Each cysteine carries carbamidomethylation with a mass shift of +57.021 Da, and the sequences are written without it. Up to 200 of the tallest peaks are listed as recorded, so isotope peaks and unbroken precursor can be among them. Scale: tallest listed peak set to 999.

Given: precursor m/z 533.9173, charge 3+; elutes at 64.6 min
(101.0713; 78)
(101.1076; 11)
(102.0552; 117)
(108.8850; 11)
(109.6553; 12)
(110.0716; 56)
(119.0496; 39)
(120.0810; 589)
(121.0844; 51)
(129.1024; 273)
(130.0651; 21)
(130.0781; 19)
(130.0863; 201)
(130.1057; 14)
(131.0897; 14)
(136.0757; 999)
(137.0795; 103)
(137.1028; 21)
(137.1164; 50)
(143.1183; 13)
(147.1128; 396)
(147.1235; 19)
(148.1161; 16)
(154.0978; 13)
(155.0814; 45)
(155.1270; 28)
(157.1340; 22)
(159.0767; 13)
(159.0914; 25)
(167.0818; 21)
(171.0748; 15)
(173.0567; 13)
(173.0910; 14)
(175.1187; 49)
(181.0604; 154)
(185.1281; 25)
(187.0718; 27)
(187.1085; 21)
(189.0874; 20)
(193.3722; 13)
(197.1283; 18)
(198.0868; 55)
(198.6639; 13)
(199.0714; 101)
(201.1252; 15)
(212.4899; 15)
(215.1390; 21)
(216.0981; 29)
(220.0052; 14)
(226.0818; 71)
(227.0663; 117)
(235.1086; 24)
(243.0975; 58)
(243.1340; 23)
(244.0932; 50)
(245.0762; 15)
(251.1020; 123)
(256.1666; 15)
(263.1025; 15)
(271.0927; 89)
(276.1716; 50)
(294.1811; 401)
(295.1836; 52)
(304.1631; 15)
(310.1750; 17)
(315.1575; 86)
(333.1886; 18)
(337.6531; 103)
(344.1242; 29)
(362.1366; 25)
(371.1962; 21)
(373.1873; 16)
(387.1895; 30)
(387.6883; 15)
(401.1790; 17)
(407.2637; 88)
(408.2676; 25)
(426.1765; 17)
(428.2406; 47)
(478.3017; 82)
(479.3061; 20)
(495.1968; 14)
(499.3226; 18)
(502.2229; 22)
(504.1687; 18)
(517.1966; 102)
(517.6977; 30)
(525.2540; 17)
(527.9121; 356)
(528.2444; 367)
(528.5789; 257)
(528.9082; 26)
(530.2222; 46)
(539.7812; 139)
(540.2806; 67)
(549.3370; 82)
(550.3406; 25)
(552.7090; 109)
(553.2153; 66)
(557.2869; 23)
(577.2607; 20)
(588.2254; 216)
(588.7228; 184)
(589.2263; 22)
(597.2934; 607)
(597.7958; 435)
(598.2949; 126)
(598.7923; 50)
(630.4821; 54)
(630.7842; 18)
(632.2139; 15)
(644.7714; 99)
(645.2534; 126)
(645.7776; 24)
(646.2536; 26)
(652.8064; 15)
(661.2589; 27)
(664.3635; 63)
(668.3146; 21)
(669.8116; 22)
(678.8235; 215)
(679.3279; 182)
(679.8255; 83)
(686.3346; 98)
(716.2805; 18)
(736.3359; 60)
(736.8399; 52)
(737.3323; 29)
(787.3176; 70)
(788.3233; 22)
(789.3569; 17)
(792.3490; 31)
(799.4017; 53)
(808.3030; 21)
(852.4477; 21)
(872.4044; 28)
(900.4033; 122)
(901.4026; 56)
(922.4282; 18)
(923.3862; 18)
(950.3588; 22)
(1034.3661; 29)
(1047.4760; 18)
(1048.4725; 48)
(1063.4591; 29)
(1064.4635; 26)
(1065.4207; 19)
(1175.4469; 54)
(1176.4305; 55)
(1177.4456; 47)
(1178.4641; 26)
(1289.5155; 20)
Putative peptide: QDYN[Deamidated]REEDAALFK
ID confidence: confident
Error: +5.5 ppm | Explained intensity: 73%
Assignments:
101.0713 a1
101.1076 Imm-K
102.0552 Imm-E
120.0810 Imm-F
121.0844 Imm-F 13C
129.1024 y1-H2O
130.0863 y1-NH3
131.0897 y1-NH3 13C
136.0757 Imm-Y
137.0795 Imm-Y 13C
147.1128 y1
148.1161 y1 13C
157.1340 int. AL-CO
159.0767 int. DA-CO
185.1281 int. AL
187.0718 int. DA
216.0981 a2
226.0818 b2-H2O
227.0663 b2-NH3
244.0932 b2
245.0762 int. ED
256.1666 int. AAL
276.1716 y2-H2O
294.1811 y2
295.1836 y2 13C
401.1790 int. N[Deamidated]RE
407.2637 y3
408.2676 y3 13C
478.3017 y4
479.3061 y4 13C
504.1687 b4-H2O
517.1966 b8-H2O^2+
517.6977 b8-H2O^2+ 13C
527.9121 precursor-H2O^3+
528.2444 precursor-H2O^3+ 13C
528.5789 precursor-H2O^3+ 13C2
528.9082 precursor-H2O^3+ 13C3
530.2222 int. N[Deamidated]REE
539.7812 y9^2+
540.2806 y9^2+ 13C
549.3370 y5
550.3406 y5 13C
552.7090 b9-H2O^2+
553.2153 b9-H2O^2+ 13C
588.2254 b10-H2O^2+
588.7228 b10-H2O^2+ 13C
589.2263 b10-H2O^2+ 13C2
597.2934 y10^2+
597.7958 y10^2+ 13C
598.2949 y10^2+ 13C2
598.7923 y10^2+ 13C3
644.7714 b11-H2O^2+
661.2589 b5-NH3
664.3635 y6
669.8116 y11-H2O^2+
678.8235 y11^2+
679.3279 y11^2+ 13C
679.8255 y11^2+ 13C2
736.3359 y12^2+
736.8399 y12^2+ 13C
1034.3661 b8-NH3
1175.4469 b10-H2O
1176.4305 b10-NH3
1289.5155 b11-NH3

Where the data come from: The sample analysed here came from Homo sapiens. Experimental condition: material: formalin-fixed paraffin-embedded tumor tissue; clinical group: diffuse large B-cell lymphoma; mixed: patient tumor and super-SILAC cell line standard; extract: tryptic peptides, strong anion exchange fractionation. Enzyme used for proteolysis: trypsin. For these spectra the fragmentation method was HCD.